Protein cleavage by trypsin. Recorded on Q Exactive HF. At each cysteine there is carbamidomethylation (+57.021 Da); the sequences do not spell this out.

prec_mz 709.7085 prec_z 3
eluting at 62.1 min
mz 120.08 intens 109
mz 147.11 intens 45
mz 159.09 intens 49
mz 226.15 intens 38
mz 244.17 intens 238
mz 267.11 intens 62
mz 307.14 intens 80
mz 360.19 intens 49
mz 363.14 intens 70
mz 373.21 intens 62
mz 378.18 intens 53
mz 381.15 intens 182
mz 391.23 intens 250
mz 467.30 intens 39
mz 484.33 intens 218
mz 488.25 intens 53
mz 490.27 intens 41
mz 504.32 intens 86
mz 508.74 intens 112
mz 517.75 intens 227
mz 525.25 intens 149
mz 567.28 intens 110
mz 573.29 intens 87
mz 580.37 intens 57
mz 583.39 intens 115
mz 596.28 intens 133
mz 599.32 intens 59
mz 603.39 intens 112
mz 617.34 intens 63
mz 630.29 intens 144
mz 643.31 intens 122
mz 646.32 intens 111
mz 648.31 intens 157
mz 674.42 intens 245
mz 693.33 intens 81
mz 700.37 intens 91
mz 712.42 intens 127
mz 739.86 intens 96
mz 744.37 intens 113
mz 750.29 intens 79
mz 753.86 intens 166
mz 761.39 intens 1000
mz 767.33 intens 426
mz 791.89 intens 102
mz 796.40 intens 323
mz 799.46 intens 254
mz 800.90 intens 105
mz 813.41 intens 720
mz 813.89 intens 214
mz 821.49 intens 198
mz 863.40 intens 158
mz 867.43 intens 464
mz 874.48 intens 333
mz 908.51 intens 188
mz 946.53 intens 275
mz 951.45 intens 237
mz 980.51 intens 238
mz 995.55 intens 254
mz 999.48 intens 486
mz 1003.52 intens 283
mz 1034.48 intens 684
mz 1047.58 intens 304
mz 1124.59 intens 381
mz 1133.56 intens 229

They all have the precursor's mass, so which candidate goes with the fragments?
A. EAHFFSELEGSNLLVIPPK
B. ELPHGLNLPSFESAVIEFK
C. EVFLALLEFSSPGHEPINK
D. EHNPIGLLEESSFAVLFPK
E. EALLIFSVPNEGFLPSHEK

Answer: D (EHNPIGLLEESSFAVLFPK). b and y ions with a match: 2 for A, 4 for B, 1 for C, 16 for D and 1 for E.

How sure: almost certain, 99%
Peak annotations: imm(F) (120.08), y1 (147.11), y2-H2O (226.15), y2 (244.17), b2 (267.11), b3-H2O (363.14), b3 (381.15), y3 (391.23), y4 (504.32), b5-H2O (573.29), y5 (603.39), b6-H2O (630.29), b6 (648.31), y6 (674.42), b7-NH3 (744.37), b14-H2O^2+ (753.86), b7 (761.39), y7 (821.49), b8 (874.48), y8 (908.51), y9 (995.55), b9 (1003.52), y10 (1124.59)